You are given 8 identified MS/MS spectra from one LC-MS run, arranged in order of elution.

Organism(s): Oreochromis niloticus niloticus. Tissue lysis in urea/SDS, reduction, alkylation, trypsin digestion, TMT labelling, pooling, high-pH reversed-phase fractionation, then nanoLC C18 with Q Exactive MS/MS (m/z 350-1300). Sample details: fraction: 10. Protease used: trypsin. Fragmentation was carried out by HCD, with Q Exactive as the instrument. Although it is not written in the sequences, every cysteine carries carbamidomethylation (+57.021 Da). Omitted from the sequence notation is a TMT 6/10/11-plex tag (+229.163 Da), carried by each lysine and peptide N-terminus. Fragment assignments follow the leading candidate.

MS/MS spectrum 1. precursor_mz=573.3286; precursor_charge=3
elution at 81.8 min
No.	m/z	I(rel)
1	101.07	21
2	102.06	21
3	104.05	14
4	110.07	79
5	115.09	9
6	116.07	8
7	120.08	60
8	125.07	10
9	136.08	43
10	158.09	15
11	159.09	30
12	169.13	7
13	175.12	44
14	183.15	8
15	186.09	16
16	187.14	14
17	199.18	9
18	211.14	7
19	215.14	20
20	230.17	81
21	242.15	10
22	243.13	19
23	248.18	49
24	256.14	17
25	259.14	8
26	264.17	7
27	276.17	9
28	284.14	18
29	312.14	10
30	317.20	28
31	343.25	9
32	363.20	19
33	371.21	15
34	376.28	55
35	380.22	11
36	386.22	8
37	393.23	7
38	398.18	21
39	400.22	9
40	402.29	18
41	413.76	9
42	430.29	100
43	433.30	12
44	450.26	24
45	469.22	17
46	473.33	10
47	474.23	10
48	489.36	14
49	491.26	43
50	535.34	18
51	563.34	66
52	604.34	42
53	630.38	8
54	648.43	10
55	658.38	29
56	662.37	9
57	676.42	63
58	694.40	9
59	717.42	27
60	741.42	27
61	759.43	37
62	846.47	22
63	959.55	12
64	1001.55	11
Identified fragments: y1 +R 175.12, y2 +T 276.17, y3 +S 363.20, y4 +Q 491.26, y5 +L 604.34, y6 +L 717.42, y7 +E 846.47, y8 +L 959.55, b1 +S 317.20, b2 +I 430.29, b4 +PM 658.38, b5 +T 759.43, b7 +LE 1001.55, y1-NH3 158.09, y2-NH3 259.14, y4-NH3 474.23, b5-H2O 741.42, a2 402.29, a4 630.38, imm Q 101.07, imm E 102.06, imm M 104.05, cleaved tag 230.17
ID: SIPMTLELLQSTR (99%)
Formula: C72[13C]4H133N18[15N]O23S
Backbone bonds with an ion: 11 of 12
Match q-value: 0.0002
Organism: Oreochromis niloticus
Order not shown by the fragments: P3-M4

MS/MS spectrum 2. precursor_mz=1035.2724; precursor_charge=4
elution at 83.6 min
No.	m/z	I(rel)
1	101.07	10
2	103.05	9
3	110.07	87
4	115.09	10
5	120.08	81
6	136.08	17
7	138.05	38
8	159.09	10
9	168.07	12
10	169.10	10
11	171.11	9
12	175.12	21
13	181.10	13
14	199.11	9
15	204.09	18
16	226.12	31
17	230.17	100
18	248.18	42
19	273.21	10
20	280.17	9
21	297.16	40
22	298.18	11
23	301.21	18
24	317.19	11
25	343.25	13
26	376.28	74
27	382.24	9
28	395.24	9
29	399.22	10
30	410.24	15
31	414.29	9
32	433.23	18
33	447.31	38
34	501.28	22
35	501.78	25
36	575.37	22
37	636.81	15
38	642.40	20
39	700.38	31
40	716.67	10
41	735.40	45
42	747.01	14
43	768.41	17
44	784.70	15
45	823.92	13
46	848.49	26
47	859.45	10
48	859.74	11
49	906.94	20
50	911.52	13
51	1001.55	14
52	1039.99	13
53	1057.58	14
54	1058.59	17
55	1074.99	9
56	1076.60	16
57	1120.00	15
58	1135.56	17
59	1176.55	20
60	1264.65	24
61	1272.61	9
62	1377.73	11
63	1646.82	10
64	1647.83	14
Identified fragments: y1 +K 376.28, y2 +A 447.31, y3 +Q 575.37, y4 +C 735.40, y5 +L 848.49, y7 +DI 1076.60, y9 +GM 1264.65, y10 +L 1377.73, b1 +A 301.21, b2 +I 414.29, b4 +ID 642.40, b6 +CG 859.45, b8 +FE 1135.56, b9 +H 1272.61, b9²⁺ 636.81, b14²⁺ 906.94, b16²⁺ +HE 1039.99, b17²⁺ +C 1120.00, b17³⁺ 747.01, b18²⁺ +I 1176.55, b18³⁺ 784.70, b20³⁺ +PQ 859.74, y7-H2O 1058.59, a1 273.21, int. LG 171.11, int. PQ 226.12, int. PQA 297.16, int. IPQA 410.24, imm Q 101.07, imm H 110.07, imm F 120.08, cleaved tag 230.17
ID: AIIDCGFEHPSEVQHECIPQAILGMDILCQAK (99%)
Formula: C174[13C]8H291N45[15N]2O54S4
Backbone bonds with an ion: 19 of 31
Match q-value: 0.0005
Organism: Oreochromis niloticus
Order not shown by the fragments: I3-D4, C5-G6, F7-E8, P10-Q14, H15-E16, P19-Q20, A21-I22, G24-M25, D26-I27

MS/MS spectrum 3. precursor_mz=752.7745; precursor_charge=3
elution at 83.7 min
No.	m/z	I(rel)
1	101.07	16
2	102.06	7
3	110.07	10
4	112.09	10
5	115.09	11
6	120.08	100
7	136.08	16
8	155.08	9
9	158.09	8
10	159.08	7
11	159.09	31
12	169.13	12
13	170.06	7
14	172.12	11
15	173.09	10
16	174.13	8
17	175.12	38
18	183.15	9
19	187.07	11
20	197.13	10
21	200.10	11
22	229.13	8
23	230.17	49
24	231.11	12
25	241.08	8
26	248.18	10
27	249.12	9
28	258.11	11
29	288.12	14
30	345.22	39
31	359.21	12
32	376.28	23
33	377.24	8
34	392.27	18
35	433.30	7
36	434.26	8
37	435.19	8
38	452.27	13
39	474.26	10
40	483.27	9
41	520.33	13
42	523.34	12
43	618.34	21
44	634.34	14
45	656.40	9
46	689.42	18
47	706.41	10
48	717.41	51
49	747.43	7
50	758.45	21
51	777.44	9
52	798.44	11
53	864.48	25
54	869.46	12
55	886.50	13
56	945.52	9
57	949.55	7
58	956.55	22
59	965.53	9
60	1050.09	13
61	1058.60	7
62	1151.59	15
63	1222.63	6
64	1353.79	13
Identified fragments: y1 +R 175.12, y3 +VA 345.22, y8 798.44, y9 +F 945.52, y10 +I 1058.60, y13 +PVV 1353.79, y18²⁺ 949.55, b1 +E 359.21, b4 +AGF 634.34, b5 +L 747.43, b6²⁺ +R 452.27, b10²⁺ 656.40, b12²⁺ +FG 758.45, b16²⁺ 956.55, y1-NH3 158.09, y2-NH3 229.13, b6-NH3 886.50, imm E 102.06, imm R-NH3 112.09, imm F 120.08, cleaved tag 230.17
ID: EAGFLRPVVIFGPIADVAR (99%)
Formula: C103[13C]4H171N26[15N]O26
Backbone bonds with an ion: 10 of 18
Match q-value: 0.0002
Organism: Oreochromis niloticus
Order not shown by the fragments: A2-F4, P7-V9, P13-D16, V17-A18

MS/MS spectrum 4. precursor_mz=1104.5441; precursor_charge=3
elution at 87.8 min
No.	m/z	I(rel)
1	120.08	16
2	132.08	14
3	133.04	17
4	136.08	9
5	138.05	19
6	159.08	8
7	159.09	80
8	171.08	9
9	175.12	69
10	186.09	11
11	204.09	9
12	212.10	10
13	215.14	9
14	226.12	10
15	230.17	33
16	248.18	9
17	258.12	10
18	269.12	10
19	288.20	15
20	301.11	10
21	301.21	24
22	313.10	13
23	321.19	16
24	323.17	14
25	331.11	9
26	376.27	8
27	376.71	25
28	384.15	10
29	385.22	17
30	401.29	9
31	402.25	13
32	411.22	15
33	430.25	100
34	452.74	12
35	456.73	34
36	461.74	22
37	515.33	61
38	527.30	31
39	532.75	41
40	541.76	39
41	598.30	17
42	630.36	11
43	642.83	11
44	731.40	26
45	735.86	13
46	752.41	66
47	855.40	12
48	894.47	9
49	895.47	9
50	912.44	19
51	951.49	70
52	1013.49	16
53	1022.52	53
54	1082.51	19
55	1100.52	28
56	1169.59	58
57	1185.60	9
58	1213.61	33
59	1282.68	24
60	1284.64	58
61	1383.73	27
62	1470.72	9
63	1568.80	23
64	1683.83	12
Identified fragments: y1 +R 175.12, y2 +I 288.20, y3 +L 401.29, y4 +N 515.33, y5 +D 630.36, y6 +T 731.40, y7 +Y 894.47, y8 +G 951.49, y9 +A 1022.52, y10 +F 1169.59, y11 +L 1282.68, y12 +T 1383.73, y14 +GQ 1568.80, y15 +D 1683.83, b1 +A 301.21, b2 +E 430.25, b3 +P 527.30, b5 +PQ 752.41, b6 +C 912.44, b7 +T 1013.49, b8 +S 1100.52, b9 +L 1213.61, b10 +A 1284.64, b11 +W 1470.72, b8-H2O 1082.51, a2 402.25, a9 1185.60, int. SA 159.08, int. GQ 186.09, int. TL 215.14, int. PQ 226.12, int. AW 258.12, int. DGQ 301.11, int. PPQ 323.17, imm F 120.08, imm C(cam) 133.04, imm Y 136.08, imm W 159.09, cleaved tag 230.17
ID: AEPPQCTSLAWSADGQTLFAGYTDNLIR (99%)
Formula: C143[13C]4H224N37[15N]O47S
Backbone bonds with an ion: 24 of 27
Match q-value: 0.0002
Order not shown by the fragments: P4-Q5, S12-A13, G15-Q16

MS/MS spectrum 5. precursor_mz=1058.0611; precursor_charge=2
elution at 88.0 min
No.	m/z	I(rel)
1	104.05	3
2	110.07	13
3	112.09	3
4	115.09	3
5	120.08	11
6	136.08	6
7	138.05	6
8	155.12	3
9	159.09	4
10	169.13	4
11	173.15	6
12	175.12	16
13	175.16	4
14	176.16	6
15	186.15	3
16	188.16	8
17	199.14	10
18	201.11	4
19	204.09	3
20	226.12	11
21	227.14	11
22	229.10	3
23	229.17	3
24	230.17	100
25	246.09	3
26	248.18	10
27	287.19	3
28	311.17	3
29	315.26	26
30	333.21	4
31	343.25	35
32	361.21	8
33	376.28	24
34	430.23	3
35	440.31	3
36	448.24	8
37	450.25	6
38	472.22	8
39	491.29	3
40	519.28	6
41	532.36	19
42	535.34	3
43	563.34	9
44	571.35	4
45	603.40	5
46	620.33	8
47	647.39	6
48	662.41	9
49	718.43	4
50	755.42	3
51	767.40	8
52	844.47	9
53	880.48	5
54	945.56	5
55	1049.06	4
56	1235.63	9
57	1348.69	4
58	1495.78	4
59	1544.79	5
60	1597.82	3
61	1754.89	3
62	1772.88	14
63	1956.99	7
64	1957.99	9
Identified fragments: y1 +R 175.12, y11 1235.63, y13 +FI 1495.78, y16 +SAT 1754.89, b1 +M 361.21, b2 +S 448.24, b3 +A 519.28, b4 +T 620.33, b5 +F 767.40, b6 +I 880.48, b2-H2O 430.23, a1 333.21, a3 491.29, prec-H2O²⁺ 1049.06, imm M 104.05, imm R-NH3 112.09, imm F 120.08, cleaved tag 230.17
ID: MSATFIGNSTAIQELFR (90%)
Formula: C91[13C]4H152N23[15N]O28S
Backbone bonds with an ion: 7 of 16
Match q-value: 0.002
Organism: Oreochromis niloticus
Order not shown by the fragments: G7-F16

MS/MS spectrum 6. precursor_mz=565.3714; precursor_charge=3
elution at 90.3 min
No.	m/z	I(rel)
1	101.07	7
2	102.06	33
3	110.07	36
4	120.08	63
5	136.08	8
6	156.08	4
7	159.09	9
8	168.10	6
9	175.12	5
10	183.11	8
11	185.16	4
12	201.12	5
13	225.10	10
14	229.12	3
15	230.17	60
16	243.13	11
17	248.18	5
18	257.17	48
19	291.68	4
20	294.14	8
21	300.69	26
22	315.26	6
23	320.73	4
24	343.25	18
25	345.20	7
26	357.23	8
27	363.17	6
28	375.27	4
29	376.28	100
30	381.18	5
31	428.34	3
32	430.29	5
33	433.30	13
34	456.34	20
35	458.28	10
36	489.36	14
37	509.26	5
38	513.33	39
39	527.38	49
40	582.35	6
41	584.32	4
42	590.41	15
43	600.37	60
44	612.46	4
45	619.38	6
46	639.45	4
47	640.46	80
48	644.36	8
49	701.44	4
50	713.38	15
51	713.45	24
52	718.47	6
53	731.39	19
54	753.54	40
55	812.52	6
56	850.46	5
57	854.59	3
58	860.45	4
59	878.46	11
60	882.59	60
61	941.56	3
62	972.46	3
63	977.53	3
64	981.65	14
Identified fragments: y1 +K 376.28, y2 +H 513.33, y2²⁺ 257.17, y3 +S 600.37, y3²⁺ 300.69, y4 +L 713.45, y4²⁺ 357.23, y5 +V 812.52, y6 +E 941.56, b1 +L 343.25, b2 +I 456.34, b3 +A 527.38, b4 +L 640.46, b5 +L 753.54, b6 +E 882.59, b7 +V 981.65, y3-H2O 582.35, y3-H2O²⁺ 291.68, a1 315.26, a2 428.34, a4 612.46, a6 854.59, int. LS-H2O 183.11, int. LS 201.12, int. SH 225.10, int. EV 229.12, int. LE 243.13, imm E 102.06, imm H 110.07, cleaved tag 230.17
ID: LIALLEVLSHK (99%)
Formula: C74[13C]8H142N16[15N]2O19
Backbone bonds with an ion: 10 of 10
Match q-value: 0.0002
Organism: Oreochromis niloticus
Order not shown by the fragments: none

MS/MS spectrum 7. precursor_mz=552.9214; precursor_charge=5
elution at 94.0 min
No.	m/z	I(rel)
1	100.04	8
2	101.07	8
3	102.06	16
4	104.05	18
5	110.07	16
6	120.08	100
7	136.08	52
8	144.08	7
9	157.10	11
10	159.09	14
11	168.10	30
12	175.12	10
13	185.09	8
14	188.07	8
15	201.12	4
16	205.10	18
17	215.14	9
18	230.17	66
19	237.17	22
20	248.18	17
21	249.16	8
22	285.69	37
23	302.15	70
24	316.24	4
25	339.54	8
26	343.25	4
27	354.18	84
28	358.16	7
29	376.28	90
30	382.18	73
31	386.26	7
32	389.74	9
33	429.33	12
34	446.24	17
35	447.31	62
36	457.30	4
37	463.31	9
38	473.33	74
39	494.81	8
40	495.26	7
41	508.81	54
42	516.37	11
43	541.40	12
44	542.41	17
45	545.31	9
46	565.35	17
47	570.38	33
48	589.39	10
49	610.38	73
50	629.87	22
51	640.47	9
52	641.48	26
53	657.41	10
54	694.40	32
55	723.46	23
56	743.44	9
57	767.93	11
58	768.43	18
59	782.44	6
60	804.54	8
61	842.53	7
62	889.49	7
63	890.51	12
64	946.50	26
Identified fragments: y1 +K 376.28, y2 +P 473.33, y2²⁺ 237.17, y3 +P 570.38, y3²⁺ 285.69, y4 +S 657.41, b2 +TD 446.24, b3 +V 545.31, b5²⁺ +NK 508.81, b6²⁺ +I 565.35, b7²⁺ +E 629.87, b8²⁺ +E 694.40, b9²⁺ +F 767.93, b12²⁺ +LED 946.50, int. LED 358.16, imm E 102.06, imm F 120.08, cleaved tag 230.17, b9²⁺ 13C 768.43
ID: TDVNKIEEFLEDVLSPPK (99%)
Formula: C117[13C]12H209N24[15N]3O38
Backbone bonds with an ion: 12 of 17
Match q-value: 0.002
Organism: Oreochromis niloticus
Order not shown by the fragments: T1-D2, N4-K5, L10-D12, V13-L14

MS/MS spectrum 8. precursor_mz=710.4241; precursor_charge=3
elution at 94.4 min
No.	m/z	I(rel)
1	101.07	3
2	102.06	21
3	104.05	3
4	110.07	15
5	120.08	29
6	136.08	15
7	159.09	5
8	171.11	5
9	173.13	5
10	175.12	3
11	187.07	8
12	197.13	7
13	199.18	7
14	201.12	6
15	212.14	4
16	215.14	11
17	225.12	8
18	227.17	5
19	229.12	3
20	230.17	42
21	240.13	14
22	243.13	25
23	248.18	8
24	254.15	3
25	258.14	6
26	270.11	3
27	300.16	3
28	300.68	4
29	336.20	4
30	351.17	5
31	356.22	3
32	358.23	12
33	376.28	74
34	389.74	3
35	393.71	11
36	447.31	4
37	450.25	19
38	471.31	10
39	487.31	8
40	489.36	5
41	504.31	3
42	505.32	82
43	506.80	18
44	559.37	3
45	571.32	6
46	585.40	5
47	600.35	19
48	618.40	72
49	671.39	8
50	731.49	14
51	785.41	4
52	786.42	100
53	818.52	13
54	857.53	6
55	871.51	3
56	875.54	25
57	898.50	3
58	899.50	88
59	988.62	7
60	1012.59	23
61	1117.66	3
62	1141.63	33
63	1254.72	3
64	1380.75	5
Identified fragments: y1 +K 376.28, y2 +E 505.32, y3 +L 618.40, y4 +L 731.49, y5 +S 818.52, y6 +G 875.54, y7 +L 988.62, y8 +E 1117.66, b1 +Q 358.23, b2 +L 471.31, b3 +E 600.35, b4 +A 671.39, b5 +D 786.42, b6 +L 899.50, b7 +L 1012.59, b8 +E 1141.63, b9 +L 1254.72, y2-H2O 487.31, y6-H2O 857.53, b11-H2O 1380.75, a6 871.51, int. LG 171.11, int. SL-CO 173.13, int. AD 187.07, int. LL-CO 199.18, int. SL 201.12, int. LE-CO 215.14, int. LE-H2O 225.12, int. LL 227.17, int. DL 229.12, int. LGS-H2O 240.13, int. LE 243.13, int. LGS 258.14, int. ADL 300.16, int. LLE 356.22, imm Q 101.07, imm E 102.06, cleaved tag 230.17
ID: QLEADLLELGSLLEK (99%)
Formula: C90[13C]8H167N19[15N]2O30
Backbone bonds with an ion: 14 of 14
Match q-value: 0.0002
Organism: Oreochromis niloticus
Order not shown by the fragments: none